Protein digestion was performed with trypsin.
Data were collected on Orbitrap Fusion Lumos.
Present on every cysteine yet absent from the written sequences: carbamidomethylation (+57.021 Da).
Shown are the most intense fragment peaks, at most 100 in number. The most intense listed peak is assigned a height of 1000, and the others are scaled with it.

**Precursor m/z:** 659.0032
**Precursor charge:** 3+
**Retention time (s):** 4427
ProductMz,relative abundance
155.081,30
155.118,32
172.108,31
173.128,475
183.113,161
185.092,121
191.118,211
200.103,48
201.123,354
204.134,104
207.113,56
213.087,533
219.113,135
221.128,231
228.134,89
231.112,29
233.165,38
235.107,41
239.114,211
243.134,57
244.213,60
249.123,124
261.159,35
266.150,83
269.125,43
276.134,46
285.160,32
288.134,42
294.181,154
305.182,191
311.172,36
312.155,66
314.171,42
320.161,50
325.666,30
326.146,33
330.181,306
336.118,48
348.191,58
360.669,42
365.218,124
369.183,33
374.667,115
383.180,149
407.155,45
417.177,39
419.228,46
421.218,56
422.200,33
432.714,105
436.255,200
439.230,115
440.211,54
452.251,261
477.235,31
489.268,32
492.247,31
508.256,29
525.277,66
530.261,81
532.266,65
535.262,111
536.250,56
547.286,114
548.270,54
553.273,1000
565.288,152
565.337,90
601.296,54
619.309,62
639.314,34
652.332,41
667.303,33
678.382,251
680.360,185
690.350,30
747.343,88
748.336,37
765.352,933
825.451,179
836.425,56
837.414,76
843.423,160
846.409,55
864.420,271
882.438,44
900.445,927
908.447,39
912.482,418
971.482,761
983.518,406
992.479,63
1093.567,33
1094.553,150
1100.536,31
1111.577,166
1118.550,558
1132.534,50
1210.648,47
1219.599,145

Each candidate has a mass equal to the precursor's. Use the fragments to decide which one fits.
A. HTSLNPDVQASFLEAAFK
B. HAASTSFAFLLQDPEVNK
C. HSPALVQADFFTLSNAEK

A
Tally of matched b and y ions: 21 for A, 2 for B and 1 for C.

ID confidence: 99%
What each peak is:
553.273  b5
765.352  b7
213.087  int PD
912.482  y8
983.518  y9
864.420  b8
678.382  y6
191.118  int AF-28
239.114  b2
436.255  y4
825.451  y7
1111.577  y10
183.113  y3^2+
294.181  y2
1094.553  y10-17
383.180  b7^2+
219.113  int AF
365.218  y3
185.092  int PD-28
374.667  b7-17^2+
439.230  b4
547.286  y5-18
535.262  b5-18
432.714  b8^2+
228.134  int LN
747.343  b7-18
312.155  int PDV
525.277  a5
532.266  b10^2+
992.479  b9
348.191  y3-17
243.134  int LE
421.218  b4-18
836.425  a8
207.113  int SF-28
536.250  b5-17
846.409  b8-18
440.211  int LNPD
548.270  y5-17
1132.534  b11-18
200.103  int QA
1210.648  y11
419.228  y4-17
314.171  int LEA
235.107  int SF
233.165  int FL-28
261.159  int FL
1093.567  y10-18
326.146  b3
172.108  int QA-28
477.235  int SFLE
325.666  b6^2+
Further peaks fit a co-eluting peptide: VTFAGYDIFTGK (2+, m/z 659.84): b2 201.123, y2 204.134, y3 305.182, y4 452.251, y5 565.337, b6 639.314, y6 680.360, y7 843.423, y8 900.445, y9 971.482, y10 1118.550, y11 1219.599